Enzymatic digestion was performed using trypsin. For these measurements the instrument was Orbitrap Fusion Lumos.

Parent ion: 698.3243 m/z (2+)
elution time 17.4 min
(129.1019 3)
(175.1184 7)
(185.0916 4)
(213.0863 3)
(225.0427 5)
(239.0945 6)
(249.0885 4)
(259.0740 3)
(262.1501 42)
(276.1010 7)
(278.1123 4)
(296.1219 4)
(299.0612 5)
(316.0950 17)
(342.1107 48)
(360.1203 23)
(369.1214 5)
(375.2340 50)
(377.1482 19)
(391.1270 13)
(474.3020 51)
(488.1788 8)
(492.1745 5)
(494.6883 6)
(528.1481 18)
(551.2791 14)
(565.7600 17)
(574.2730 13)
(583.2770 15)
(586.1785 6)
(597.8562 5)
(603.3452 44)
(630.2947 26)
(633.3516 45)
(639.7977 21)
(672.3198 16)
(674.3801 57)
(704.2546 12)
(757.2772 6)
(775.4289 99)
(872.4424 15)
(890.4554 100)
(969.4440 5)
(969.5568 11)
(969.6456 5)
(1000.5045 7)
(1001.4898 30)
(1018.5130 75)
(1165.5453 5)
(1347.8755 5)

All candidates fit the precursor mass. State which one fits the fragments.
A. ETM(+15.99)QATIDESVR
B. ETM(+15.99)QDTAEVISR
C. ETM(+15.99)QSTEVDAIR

ETM(+15.99)QDTAEVISR, labeled B.

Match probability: 99%
Ions assigned:
- y1, 175.1184
- b2-H2O, 213.0863
- int(TM(+15.99)), 249.0885
- y2, 262.1501
- int(M(+15.99)Q), 276.1010
- b3-H2O, 360.1203
- y3, 375.2340
- int(TM(+15.99)Q), 377.1482
- int(M(+15.99)QD), 391.1270
- y4, 474.3020
- b4-H2O, 488.1788
- int(TM(+15.99)QD), 492.1745
- y10-CH4SO^2, 551.2791
- y10-H2O^2, 574.2730
- y10^2, 583.2770
- y5, 603.3452
- y6, 674.3801
- b6-H2O, 704.2546
- y7, 775.4289
- y8-H2O, 872.4424
- y8, 890.4554
- y9-H2O, 1000.5045
- y9-NH3, 1001.4898
- y9, 1018.5130
- y10, 1165.5453